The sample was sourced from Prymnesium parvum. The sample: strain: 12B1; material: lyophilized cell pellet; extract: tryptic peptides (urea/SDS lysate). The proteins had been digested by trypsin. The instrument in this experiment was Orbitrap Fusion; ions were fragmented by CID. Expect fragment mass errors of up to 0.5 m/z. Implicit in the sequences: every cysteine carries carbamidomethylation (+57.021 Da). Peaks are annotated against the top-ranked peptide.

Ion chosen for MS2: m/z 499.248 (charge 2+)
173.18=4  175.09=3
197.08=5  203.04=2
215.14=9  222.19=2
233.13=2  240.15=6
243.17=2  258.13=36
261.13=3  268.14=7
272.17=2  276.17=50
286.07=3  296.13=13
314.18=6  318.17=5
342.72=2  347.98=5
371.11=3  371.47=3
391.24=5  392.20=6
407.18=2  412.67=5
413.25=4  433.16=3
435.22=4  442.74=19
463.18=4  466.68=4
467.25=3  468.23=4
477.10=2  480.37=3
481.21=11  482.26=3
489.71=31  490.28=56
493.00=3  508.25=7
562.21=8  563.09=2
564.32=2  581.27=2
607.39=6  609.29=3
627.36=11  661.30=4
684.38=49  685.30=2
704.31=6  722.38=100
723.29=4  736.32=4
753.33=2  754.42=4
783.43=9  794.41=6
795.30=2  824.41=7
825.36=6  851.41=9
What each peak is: 197.08 = b2-H2O+; 215.14 = b2+; 258.13 = y2-H2O+; 276.17 = y2+; 296.13 = b3-H2O+; 314.18 = b3+; 391.24 = y3+; 442.74 = y8++; 508.25 = b5+; 607.39 = b6+; 609.29 = y5-H2O+; 627.36 = y5+; 684.38 = y6+; 685.30 = y6+ isotope; 704.31 = b7-H2O+; 722.38 = b7+; 723.29 = b7+ isotope; 783.43 = y7+; 851.41 = b8+
Best hit: [Acetyl]-ATVGHVDEK 99%
Chemical formula: C42H68N12O16; Share of listed intensity explained: 58%; Bond coverage: 8 of 8; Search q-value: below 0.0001; Protein: AMP-dependent synthetase/ligase domain-containing protein (AB1Y20_002949, A0AB34JAL9); Observed mass: 996.481 Da; Residues whose order the peaks leave open: none